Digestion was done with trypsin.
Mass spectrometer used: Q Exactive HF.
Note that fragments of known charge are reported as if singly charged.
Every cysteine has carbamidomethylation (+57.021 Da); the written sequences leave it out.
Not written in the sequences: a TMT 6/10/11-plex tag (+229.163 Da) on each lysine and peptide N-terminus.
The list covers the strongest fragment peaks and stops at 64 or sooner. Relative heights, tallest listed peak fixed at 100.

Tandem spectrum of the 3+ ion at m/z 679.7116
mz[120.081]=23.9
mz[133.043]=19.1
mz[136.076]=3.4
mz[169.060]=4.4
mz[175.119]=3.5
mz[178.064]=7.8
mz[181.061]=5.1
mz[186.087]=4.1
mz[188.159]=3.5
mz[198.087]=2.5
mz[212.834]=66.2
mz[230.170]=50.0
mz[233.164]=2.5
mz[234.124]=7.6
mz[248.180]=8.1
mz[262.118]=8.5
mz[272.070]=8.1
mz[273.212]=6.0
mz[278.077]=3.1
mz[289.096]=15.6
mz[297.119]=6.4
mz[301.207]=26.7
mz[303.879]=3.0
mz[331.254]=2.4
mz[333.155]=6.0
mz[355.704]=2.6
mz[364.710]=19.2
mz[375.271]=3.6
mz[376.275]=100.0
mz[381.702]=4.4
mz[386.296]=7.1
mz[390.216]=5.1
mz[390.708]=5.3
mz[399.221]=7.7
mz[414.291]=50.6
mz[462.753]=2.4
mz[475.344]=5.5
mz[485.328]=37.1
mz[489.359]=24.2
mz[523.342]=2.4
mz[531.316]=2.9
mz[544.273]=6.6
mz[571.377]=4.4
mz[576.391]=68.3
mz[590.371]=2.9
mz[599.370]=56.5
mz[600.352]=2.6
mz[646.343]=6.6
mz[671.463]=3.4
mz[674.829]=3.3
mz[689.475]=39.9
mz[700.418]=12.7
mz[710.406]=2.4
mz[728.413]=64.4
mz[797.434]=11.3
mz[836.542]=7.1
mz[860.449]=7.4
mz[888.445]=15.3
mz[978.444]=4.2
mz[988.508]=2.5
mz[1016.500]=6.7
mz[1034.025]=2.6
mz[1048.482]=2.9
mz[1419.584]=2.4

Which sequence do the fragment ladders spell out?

Precursor (3+) at m/z 679.7116: neutral mass 2036.113 Da.

y ladder, read from the C-terminal end, beginning with water plus a proton (19.018):
y1 376.275: +357.257 = K(+229.16)
y2 489.359: +113.084 = L/I
y3 576.391: +87.032 = S
y4 689.475: +113.084 = L/I
y5 836.542: +147.067 = F
How far from the last y ion to MH+? 1200.58 = unidentified residues

With a proton (1.007) as the starting point, the b ladder from the N-terminus reads:
b1 301.207: +300.200 = A with the terminal +229.16
b2 414.291: +113.084 = L/I
b3 485.328: +71.037 = A
b4 599.370: +114.042 = N
b5 728.413: +129.043 = E
b6 888.445: +160.032 = C(+57.02)
b7 1016.500: +128.055 = Q

The complement of y 836.542 lies 185.09 from b 1016.500: a gap that fits A + N, or G + Q (order open)

From these steps alone: ALANECQ[185.09]FLSLK. L = Leu or Ile.

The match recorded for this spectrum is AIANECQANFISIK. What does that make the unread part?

Gap 185.09 -> AN (185.080)
The whole peptide comes to 2036.113 Da, against 2036.113 measured.

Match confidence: almost certain
Annotation:
120.08 → immonium F
133.04 → immonium C(cam)
186.09 → int(AN)
230.17 → intact tag
234.12 → int(NF-CO)
262.12 → int(NF)
273.21 → a1
289.10 → int(CQ)
301.21 → b1
333.16 → int(ANF)
376.28 → y1
386.30 → a2
414.29 → b2
485.33 → b3
489.36 → y2
571.38 → a4
576.39 → y3
599.37 → b4
671.46 → y4-H2O
689.48 → y4
700.42 → a5
710.41 → b5-H2O
728.41 → b5
836.54 → y5
860.45 → y13-NH3++
888.45 → b6
988.51 → a7
1016.50 → b7